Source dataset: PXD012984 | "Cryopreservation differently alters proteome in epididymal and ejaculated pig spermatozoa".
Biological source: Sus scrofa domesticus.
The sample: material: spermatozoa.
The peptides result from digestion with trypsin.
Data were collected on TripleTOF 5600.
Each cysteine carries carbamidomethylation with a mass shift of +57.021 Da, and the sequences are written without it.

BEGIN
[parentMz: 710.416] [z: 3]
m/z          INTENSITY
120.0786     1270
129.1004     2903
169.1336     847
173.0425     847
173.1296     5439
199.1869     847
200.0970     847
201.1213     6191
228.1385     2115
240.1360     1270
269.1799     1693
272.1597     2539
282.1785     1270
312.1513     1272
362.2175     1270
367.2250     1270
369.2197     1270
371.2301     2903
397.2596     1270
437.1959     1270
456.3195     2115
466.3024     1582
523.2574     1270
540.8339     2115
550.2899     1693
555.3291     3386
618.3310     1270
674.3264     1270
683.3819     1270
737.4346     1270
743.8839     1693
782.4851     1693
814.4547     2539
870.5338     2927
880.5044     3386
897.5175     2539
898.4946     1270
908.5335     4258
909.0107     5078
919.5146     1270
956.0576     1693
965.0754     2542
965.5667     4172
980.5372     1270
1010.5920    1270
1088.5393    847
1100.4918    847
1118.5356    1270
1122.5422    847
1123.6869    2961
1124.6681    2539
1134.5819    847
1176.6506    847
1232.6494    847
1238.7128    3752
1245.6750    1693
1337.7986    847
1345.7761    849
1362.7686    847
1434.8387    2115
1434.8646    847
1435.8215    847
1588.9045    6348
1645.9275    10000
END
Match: TVLGIGPGPVDLIDKVTGHLK
Est. probability: 0.99
PTMs: none; Molecular formula: C97H165N25O28; Calculated mass: 2128.2256 Da; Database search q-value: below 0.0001; Source protein: Peptidyl-tRNA hydrolase 2, mitochondrial (PTRH2, A0A8D1ACD3); Protein positions: 157-177; Species: Sus scrofa; Neutral mass: 2128.226 Da; Order taken from the database: T1-V2, P7-G8, K15-V16, T17-G18, H19-K21
Ion assignments: 397.2596 [y(3)], 555.3291 [y(5)], 782.4851 [y(7)], 897.5175 [y(8)], 1010.5920 [y(9)], 1123.6869 [y(10)], 1238.7128 [y(11)], 1337.7986 [y(12)], 1434.8387 [y(13)], 1588.9045 [y(15)], 1645.9275 [y(16)], 908.5335 [y(18)^2+], 965.0754 [y(19)^2+], 201.1213 [b(2)], 371.2301 [b(4)], 880.5044 [y(8)-17], 737.4346 [y(14)-18^2+], 814.4547 [y(16)-18^2+], 956.0576 [y(19)-18^2+], 466.3024 [b(5)-18], 173.1296 [a(2)]